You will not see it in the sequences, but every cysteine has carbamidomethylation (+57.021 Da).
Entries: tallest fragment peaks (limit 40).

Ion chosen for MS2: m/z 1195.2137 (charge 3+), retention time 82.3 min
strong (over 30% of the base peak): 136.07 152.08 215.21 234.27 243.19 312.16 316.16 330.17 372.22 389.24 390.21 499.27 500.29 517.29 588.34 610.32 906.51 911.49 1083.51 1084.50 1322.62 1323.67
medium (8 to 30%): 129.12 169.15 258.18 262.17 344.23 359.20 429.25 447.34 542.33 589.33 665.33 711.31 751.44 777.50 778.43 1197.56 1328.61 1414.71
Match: NFQGYTTQGDTDLLGMGVSAISMIGDCYAQNQK
Probability: 90%
Mods: only the fixed ones
Chemical formula: C151H235N41O54S3
Matched intensity: 61%
Bonds covered: 13 of 32
Organism: Escherichia coli
Neutral mass: 3582.619 Da
What each peak is: 389.24 -> y3; 517.29 -> y4; 588.34 -> y5; 751.44 -> y6; 911.49 -> y7; 1083.51 -> y9; 542.33 -> y9^2; 1414.71 -> y12; 1322.62 -> y25^2; 262.17 -> b2; 447.34 -> b4; 610.32 -> b5; 711.31 -> b6; 1328.61 -> b12; 129.12 -> y1-18; 258.18 -> y2-17; 499.27 -> y4-18; 500.29 -> y4-17; 429.25 -> b4-18; 234.27 -> a2; 372.22 -> b3-18 or y3-17; 136.07 -> imm. Y; 589.33 -> y5+i; 1084.50 -> y9+i

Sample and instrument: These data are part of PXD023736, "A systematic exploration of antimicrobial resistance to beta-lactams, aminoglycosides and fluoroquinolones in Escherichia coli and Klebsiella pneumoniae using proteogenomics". The material is from Escherichia coli. Clinical Escherichia coli and Klebsiella pneumoniae isolates were profiled by whole genome sequencing, broth microdilution susceptibility testing and shotgun proteomics to see which antimicrobial resistance proteins can be detected by LC-MS/MS and explain resistance to beta-lactams, aminoglycosides and fluoroquinolones. Protein abundances, including porins, were compared between resistant and susceptible isolates. Sample details: material: cell pellet; medium: Mueller-Hinton II broth; time: overnight culture. Enzyme used for proteolysis: trypsin. Instrument used: Orbitrap Fusion Lumos. Fragmentation used: HCD. The fragment scans are low resolution (about ±0.5 m/z).